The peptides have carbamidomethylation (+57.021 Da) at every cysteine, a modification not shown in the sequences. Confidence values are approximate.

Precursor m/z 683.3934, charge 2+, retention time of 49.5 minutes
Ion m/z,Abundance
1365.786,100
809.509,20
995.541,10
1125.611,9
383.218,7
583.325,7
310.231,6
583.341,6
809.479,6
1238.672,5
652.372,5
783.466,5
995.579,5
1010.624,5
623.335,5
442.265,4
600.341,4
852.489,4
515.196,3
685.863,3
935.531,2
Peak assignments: 383.218 -> y3 +AHR, 583.325 -> y5 +SI, 809.509 -> y7 +LI, 995.579 -> y9 +AD, 442.265 -> b4, 783.466 -> b7 +DLI, 652.372 -> b6-H2O, 852.489 -> b8-H2O
Rank 1: KLEADLISIAHR (0.90)
PTMs: none; Formula: C60H104N18O18; Monoisotopic mass: 1364.7776 Da; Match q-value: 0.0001; Measured neutral mass: 1364.772 Da; Order not shown by the fragments: K1-E3, S8-I9, A10-R12

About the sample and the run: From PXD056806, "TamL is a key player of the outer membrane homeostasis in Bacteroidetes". The sample was prepared from Flavobacterium johnsoniae. The sample: medium: CYE medium. Protease for the digest: trypsin. Spectrometer: timsTOF Pro.